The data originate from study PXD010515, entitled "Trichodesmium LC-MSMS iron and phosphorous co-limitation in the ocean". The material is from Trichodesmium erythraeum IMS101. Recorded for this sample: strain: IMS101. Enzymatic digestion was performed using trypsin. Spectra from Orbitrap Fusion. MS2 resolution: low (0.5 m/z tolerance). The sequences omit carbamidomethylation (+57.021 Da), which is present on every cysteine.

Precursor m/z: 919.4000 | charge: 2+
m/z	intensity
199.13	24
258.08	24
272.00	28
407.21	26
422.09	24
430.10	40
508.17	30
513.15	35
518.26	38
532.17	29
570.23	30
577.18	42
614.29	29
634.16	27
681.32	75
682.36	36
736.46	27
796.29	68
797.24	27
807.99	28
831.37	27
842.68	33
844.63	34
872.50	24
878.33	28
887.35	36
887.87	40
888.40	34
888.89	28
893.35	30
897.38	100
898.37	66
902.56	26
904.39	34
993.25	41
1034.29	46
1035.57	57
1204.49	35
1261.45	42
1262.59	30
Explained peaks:
681.32  y6
796.29  y7 +D
897.38  y8 +T
1034.29  y9 +H
1204.49  y11 +GL
1261.45  y12 +G
430.10  b4
577.18  b5 +F
634.16  b6 +G
258.08  y2-18
570.23  b11-18^2
682.36  y6 isotope
797.24  y7 isotope
898.37  y8 isotope
1262.59  y12 isotope
Best match: [Gln->pyro-Glu]-QGM[Oxidation]NFGGLHTDFGNSTR (confidence 90%)
Mods: cyclisation to pyroglutamate on the N-terminus and oxidation on M3; Elemental formula: C77H112N24O27S; Theoretical neutral mass: 1836.7849 Da; Error: +0.3 ppm; Bonds covered: 7 of 16; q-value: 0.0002; Protein: DegT/DnrJ/EryC1/StrS aminotransferase (Tery_4955, Q10V55); Position in protein: 225-241; Order taken from the database: Q1-N4, G7-L8, F12-R17